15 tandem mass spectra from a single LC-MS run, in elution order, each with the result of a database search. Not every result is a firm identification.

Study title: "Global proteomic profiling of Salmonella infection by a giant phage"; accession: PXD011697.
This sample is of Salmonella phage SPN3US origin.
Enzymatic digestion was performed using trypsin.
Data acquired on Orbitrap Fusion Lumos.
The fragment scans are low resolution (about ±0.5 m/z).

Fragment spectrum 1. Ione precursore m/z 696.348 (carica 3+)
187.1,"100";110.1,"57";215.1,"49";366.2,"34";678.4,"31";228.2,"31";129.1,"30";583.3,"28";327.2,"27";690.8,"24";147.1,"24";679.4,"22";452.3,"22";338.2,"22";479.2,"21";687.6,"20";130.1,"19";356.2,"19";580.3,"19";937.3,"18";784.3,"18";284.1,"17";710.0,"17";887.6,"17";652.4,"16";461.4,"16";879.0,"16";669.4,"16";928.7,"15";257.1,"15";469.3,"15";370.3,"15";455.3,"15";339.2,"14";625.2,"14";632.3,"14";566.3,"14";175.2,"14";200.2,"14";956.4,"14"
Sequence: DVVEDNRQPLHN[Deamidated]ALSNHK
Chance of being right: 80%
Lower-ranked matches: DVVEDNRQPLHNALSN[Deamidated]HK, 10%
Positional isomers that this scan does not fully resolve.
Taxon: Salmonella phage
Annotation for the leading candidate: 110.1 immonium H; 129.1 y1-H2O; 147.1 y1; 187.1 a2; 215.1 b2; 284.1 y2; 461.4 y8++; 566.3 y10++; 580.3 y5-H2O; 625.2 y16+++; 652.4 b11++ or y6-NH3; 669.4 y6; 710.0 b12++; 784.3 y7; 887.6 y15++; 937.3 y16++; 956.4 b8

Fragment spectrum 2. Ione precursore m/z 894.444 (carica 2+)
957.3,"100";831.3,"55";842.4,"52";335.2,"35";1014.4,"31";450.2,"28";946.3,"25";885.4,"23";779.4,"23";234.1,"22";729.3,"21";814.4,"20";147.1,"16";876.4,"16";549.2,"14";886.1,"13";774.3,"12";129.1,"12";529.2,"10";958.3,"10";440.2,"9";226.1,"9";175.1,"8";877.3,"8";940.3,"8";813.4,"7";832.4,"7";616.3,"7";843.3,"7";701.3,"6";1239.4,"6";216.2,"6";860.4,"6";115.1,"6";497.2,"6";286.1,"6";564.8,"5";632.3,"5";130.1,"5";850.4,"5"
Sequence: RENESLLN[Deamidated]GPQVDTSK
Chance of being right: 99%
PTMs: deamidation on N8; Share of listed intensity explained: 82%; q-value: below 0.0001
Annotation: 129.1 a1 or y1-H2O; 147.1 y1; 216.2 y2-H2O; 234.1 y2; 286.1 b2; 335.2 y3; 450.2 y4; 529.2 b4; 549.2 y5; 616.3 b5; 701.3 a6; 729.3 b6; 774.3 y7; 813.4 y8-H2O; 814.4 a7 or y8-NH3; 831.3 y8; 832.4 y8 M+1; 842.4 b7; 843.3 b7 M+1; 885.4 p-H2O++; 940.3 b8-NH3; 946.3 y9; 957.3 b8; 958.3 b8 M+1; 1014.4 b9; 1239.4 b11

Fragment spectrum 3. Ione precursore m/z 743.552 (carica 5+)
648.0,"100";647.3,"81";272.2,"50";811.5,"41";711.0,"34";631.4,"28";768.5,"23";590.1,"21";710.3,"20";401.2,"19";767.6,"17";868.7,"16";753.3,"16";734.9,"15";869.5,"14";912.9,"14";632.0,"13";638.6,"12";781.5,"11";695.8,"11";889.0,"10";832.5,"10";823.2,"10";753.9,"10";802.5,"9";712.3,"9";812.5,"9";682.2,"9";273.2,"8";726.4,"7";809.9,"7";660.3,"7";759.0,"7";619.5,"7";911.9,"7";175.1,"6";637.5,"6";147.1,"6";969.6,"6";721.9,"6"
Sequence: REVRPPAGWEDPNGTNNSDSN[Deamidated]GTPQAPRPVDEPR
Chance of being right: 70%
Lower-ranked matches: REVRPPAGWEDPN[Deamidated]GTNNSDSNGTPQAPRPVDEPR, 15%
Positional isomers that this scan does not fully resolve.
Annotation for the leading candidate: 175.1 y1; 272.2 y2; 401.2 y3; 590.1 b10++; 631.4 y11++ or b17+++; 638.6 b5 or b11-H2O++; 647.3 b11++; 660.3 b18+++; 682.2 y12++; 695.8 b12++; 710.3 y13++; 712.3 y6; 753.3 b13++; 781.5 b14++; 811.5 y15++; 889.0 b16++; 969.6 y18++

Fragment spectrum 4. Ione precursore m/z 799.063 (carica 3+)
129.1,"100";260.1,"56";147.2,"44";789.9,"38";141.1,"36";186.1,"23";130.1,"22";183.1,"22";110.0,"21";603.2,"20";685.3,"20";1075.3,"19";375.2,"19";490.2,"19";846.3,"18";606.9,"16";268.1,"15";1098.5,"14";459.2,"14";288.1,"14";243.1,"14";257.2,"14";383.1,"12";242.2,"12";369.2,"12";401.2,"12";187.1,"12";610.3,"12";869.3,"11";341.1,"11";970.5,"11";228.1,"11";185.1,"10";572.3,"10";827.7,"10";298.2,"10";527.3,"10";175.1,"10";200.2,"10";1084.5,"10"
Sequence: K[Carbamidomethyl]VLESAIANAEHNDGADIDDLK
Chance of being right: 50%
Lower-ranked matches: KVLE[Carbamidomethyl]SAIANAEHNDGADIDDLK, 20%; [Carbamidomethyl]-KVLESAIANAEHNDGADIDDLK, 15%
Positional isomers that this scan does not fully resolve.
Annotation for the leading candidate: 110.0 immonium H; 129.1 y1-H2O; 147.2 y1; 242.2 y2-H2O; 243.1 y2-NH3; 257.2 a2; 260.1 y2; 268.1 b2-NH3; 375.2 y3; 490.2 y4; 527.3 b4; 603.2 y5; 606.9 y11++; 685.3 b6; 846.3 y8; 869.3 b8; 1075.3 y10

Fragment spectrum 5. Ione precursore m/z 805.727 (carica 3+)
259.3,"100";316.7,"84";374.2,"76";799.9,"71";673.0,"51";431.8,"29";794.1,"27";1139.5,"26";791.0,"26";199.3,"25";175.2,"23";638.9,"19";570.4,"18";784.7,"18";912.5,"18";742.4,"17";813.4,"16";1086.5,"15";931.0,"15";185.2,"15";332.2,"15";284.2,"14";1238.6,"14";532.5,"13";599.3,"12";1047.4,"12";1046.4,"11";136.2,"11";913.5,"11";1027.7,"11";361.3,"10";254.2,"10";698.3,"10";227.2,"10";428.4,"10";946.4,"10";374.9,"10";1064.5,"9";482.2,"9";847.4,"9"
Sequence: LLGDRYEYEVITTN[Deamidated]DDRWR
Chance of being right: 98%
PTMs: deamidation on N14; Share of listed intensity explained: 73%; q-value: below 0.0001; Taxon: Salmonella phage
Annotation: 136.2 immonium Y; 175.2 y1; 199.3 a2; 227.2 b2; 259.3 y3++; 284.2 b3; 316.7 y4++; 361.3 y2; 374.2 y5++; 431.8 y6++; 482.2 y7++; 570.4 b9++; 638.9 y10++; 673.0 y15+++; 784.7 y12++; 799.9 p-H2O+++; 847.4 b7; 931.0 y14++; 946.4 y7-NH3; 1047.4 y8-NH3; 1064.5 y8; 1139.5 b9; 1238.6 b10

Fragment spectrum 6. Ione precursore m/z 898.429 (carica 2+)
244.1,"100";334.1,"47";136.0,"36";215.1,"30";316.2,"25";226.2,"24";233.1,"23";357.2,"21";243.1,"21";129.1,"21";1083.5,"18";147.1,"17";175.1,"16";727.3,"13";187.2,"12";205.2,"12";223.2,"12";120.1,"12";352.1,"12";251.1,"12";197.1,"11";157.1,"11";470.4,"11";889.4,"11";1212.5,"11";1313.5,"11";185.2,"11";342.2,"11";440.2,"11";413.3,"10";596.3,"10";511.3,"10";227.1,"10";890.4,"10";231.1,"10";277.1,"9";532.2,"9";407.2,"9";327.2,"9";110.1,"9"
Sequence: YSTMTESEAYYLIPK
Chance of being right: 99%
PTMs: none; Share of listed intensity explained: 51%; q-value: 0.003; Taxon: Salmonella phage
Annotation: 129.1 y1-H2O; 147.1 y1; 223.2 a2; 226.2 y2-H2O; 233.1 b2-H2O; 244.1 y2; 251.1 b2; 334.1 b3-H2O; 352.1 b3; 357.2 y3; 470.4 y4; 889.4 p-H2O++; 1083.5 y9; 1212.5 y10; 1313.5 y11

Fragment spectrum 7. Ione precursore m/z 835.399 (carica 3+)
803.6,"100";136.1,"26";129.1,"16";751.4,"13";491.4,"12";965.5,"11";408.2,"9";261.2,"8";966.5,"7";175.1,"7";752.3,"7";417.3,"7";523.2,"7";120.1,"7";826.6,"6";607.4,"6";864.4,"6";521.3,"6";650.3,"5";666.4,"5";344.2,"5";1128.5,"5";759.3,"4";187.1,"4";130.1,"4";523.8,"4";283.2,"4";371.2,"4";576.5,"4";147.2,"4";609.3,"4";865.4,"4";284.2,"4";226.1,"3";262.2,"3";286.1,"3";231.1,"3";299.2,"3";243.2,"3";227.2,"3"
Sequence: LKETTNN[Ammonia-loss]GQEDYYTITELFNK
Chance of being right: 35%
Lower-ranked matches: LKETTNNGQ[Ammonia-loss]EDYYTITELFNK, 20%; LKETTN[Ammonia-loss]NGQEDYYTITELFNK, 20%
Positional isomers that this scan does not fully resolve.
Annotation for the leading candidate: 120.1 immonium F; 129.1 y1-H2O; 136.1 immonium Y; 147.2 y1; 243.2 y2-H2O; 261.2 y2; 344.2 b6++; 371.2 b3; 408.2 y3; 521.3 y4; 607.4 b11++; 650.3 y5; 751.4 y6; 752.3 y6 M+1; 759.3 y12-H2O++; 864.4 y7; 865.4 y7 M+1; 965.5 y8; 1128.5 y9

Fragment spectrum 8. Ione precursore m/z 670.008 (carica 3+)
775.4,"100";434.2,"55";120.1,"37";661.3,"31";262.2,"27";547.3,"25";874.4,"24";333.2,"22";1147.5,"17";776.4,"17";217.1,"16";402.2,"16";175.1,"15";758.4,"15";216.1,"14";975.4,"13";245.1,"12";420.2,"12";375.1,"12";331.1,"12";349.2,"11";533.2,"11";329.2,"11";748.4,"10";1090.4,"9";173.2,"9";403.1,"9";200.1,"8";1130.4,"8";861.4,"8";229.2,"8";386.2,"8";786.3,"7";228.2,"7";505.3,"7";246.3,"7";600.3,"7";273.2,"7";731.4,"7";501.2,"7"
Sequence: FNSAITNLGN[Deamidated]TVNNLTSAR
Chance of being right: 98%
PTMs: deamidation on N10; Share of listed intensity explained: 79%; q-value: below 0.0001
Annotation: 120.1 immonium F; 175.1 y1; 228.2 y2-H2O; 229.2 y2-NH3; 245.1 b2-NH3; 262.2 b2; 331.1 b3-H2O or y6++; 333.2 y3; 349.2 b3; 402.2 b4-H2O; 420.2 b4; 434.2 y4; 505.3 a5; 533.2 b5; 547.3 y5; 661.3 y6; 748.4 b7; 758.4 y7-NH3; 775.4 y7; 776.4 y7 M+1; 861.4 b8; 874.4 y8; 975.4 y9; 1090.4 y10; 1147.5 y11

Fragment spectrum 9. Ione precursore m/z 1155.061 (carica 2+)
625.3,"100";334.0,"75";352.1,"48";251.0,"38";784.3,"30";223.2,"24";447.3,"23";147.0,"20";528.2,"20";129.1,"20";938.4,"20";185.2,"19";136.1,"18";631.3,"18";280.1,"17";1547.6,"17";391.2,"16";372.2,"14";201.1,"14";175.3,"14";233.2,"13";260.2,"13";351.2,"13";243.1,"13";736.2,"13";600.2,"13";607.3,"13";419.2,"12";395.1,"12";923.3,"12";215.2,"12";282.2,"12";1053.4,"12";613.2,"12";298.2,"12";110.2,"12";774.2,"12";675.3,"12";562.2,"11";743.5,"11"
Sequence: SYTLPSLPYAYDALEPHFD[Dehydrated]K
Chance of being right: 85%
PTMs: dehydration on D19; Share of listed intensity explained: 65%; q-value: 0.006
Annotation: 110.2 immonium H; 129.1 y1-H2O; 136.1 immonium Y; 147.0 y1; 223.2 a2; 251.0 b2; 334.0 b3-H2O; 352.1 b3; 391.2 y3; 447.3 b4-H2O; 528.2 y4; 562.2 b5; 607.3 y5-H2O; 625.3 y5; 631.3 b6-H2O; 736.2 y6-H2O; 774.2 y13++; 938.4 y8; 1053.4 y9; 1547.6 y13

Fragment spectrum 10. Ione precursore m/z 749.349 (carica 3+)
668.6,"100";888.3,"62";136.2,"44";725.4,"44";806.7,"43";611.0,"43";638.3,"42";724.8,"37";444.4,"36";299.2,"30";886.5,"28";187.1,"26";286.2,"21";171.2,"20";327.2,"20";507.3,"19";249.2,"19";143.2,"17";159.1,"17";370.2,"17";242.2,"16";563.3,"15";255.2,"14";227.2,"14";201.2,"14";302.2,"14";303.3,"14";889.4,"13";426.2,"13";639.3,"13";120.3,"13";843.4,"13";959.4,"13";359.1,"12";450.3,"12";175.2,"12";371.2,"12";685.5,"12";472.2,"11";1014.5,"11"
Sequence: GEDGLYYLN[Deamidated]GGFAHIMGFAGR
Chance of being right: 95%
PTMs: deamidation on N9; Share of listed intensity explained: 60%; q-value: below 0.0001; Taxon: Salmonella phage
Annotation: 120.3 immonium F; 136.2 immonium Y; 159.1 a2; 175.2 y1; 187.1 b2; 286.2 y3-NH3; 302.2 b3; 359.1 b4; 450.3 y4; 472.2 b5; 507.3 y5; 611.0 y12++; 638.3 y6; 639.3 y6 M+1; 668.6 y13++; 724.8 y14++; 806.7 y15++; 888.3 y8; 889.4 y8 M+1; 959.4 y9

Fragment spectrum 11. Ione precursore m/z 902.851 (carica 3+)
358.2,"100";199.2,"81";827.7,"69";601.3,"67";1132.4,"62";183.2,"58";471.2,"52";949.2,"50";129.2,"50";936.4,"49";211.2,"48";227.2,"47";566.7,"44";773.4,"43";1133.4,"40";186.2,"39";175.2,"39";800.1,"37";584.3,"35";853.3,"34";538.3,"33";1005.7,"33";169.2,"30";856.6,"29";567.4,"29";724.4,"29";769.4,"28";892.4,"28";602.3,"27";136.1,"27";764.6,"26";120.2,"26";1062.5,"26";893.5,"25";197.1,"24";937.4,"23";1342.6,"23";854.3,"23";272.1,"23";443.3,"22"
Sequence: LIPLM[Oxidation]ILNALAGKPLPVYGN[Deamidated]GQQIR
Chance of being right: 85%
PTMs: oxidation on M5 and deamidation on N20; Share of listed intensity explained: 57%; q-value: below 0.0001
Annotation: 136.1 immonium Y; 175.2 y1; 199.2 a2; 227.2 b2; 566.7 y10++; 584.3 b5; 601.3 y5; 602.3 y5 M+1; 764.6 y14++; 773.4 y7; 800.1 y15++; 827.7 y23+++ or b16-H2O++; 856.6 y16++; 892.4 y17++; 936.4 y8; 937.4 y8 M+1; 949.2 y18++; 1005.7 y19++; 1062.5 y20++; 1132.4 y10; 1133.4 y10 M+1; 1342.6 y12

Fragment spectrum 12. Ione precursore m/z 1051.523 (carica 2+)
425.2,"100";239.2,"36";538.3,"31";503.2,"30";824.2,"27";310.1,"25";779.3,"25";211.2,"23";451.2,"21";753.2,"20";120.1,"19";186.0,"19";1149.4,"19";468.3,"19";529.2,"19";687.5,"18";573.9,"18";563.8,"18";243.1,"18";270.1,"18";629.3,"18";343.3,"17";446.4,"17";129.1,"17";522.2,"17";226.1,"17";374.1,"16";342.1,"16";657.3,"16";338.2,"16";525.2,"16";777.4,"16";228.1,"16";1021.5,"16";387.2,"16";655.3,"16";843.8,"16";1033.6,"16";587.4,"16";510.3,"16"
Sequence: [Delta:H(2)C(2)]-VLADLSQAEQELEQAFER
Chance of being right: 90%
PTMs: an acetaldehyde adduct on the N-terminus; Share of listed intensity explained: 41%; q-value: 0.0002
Annotation: 120.1 immonium F; 211.2 a2; 239.2 b2; 310.1 b3; 425.2 b4; 451.2 y3; 510.3 a5; 522.2 y4; 538.3 b5; 779.3 y6; 1021.5 y8; 1149.4 y9

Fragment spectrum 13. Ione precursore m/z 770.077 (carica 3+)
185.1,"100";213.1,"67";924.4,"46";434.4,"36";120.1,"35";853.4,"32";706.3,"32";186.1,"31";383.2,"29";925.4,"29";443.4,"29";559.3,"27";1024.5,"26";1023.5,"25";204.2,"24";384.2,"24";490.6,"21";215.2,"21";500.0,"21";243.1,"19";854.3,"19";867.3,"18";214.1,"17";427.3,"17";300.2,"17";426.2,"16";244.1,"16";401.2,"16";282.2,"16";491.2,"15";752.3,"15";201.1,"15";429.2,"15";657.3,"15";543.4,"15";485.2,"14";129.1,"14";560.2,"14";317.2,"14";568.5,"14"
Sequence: [Delta:H(2)C(2)]-SVSTPSAQTLSSLVAFFNQLGK
Chance of being right: 85%
PTMs: an acetaldehyde adduct on the N-terminus; Share of listed intensity explained: 63%; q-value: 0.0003; Taxon: Salmonella phage
Annotation: 120.1 immonium F; 129.1 y1-H2O; 185.1 a2; 204.2 y2; 213.1 b2; 282.2 b3-H2O; 300.2 b3 or y3-NH3; 317.2 y3; 383.2 b4-H2O; 401.2 b4; 427.3 y4-H2O or y7++; 443.4 b9++; 543.4 b11++; 559.3 y5; 706.3 y6; 853.4 y7; 854.3 y7 M+1; 867.3 b9-H2O; 924.4 y8; 925.4 y8 M+1; 1023.5 y9

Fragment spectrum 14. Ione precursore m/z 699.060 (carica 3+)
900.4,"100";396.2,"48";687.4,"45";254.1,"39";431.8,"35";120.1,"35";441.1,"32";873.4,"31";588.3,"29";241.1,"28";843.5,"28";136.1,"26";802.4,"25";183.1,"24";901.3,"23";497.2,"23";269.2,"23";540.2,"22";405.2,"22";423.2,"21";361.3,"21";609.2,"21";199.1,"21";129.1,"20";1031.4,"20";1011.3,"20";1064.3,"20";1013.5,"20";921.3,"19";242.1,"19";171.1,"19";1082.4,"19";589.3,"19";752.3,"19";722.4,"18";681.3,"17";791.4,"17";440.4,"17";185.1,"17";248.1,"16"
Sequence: [Delta:H(2)C(2)]-EIATPAISALASAASALDVIGK
Chance of being right: 35%
Annotation: 129.1 y1-H2O; 241.1 a2; 269.2 b2; 405.2 b8++; 423.2 b4-H2O; 441.1 b4; 497.2 b10++; 609.2 b6; 687.4 y15++; 722.4 b7; 791.4 b8-H2O; 802.4 y8; 873.4 y9; 1013.5 y11-H2O; 1031.4 y11

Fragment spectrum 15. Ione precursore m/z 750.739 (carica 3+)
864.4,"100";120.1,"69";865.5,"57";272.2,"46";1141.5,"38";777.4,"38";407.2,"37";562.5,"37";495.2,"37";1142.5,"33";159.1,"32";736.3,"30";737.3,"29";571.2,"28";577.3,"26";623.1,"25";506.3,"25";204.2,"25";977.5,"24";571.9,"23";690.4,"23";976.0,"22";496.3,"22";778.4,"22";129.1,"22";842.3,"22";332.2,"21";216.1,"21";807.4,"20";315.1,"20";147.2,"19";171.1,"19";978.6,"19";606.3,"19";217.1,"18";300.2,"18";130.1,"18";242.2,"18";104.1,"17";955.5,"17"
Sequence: WLTRPN[Deamidated]GLSDMISSLAVFLK selected as M+1
Chance of being right: 90%
PTMs: deamidation on N6; Share of listed intensity explained: 64%; Taxon: Salmonella phage
Annotation: 104.1 immonium M; 120.1 immonium F; 129.1 y1-H2O; 147.2 y1; 159.1 immonium W; 204.2 y3++; 272.2 a2; 300.2 b2; 407.2 y3; 506.3 y4; 571.2 b10++; 577.3 y5; 690.4 y6; 777.4 y7; 778.4 y7 M+1; 864.4 y8; 865.5 y8 M+1; 976.0 y18++; 977.5 y9; 978.6 y9 M+1; 1141.5 b10; 1142.5 b10 M+1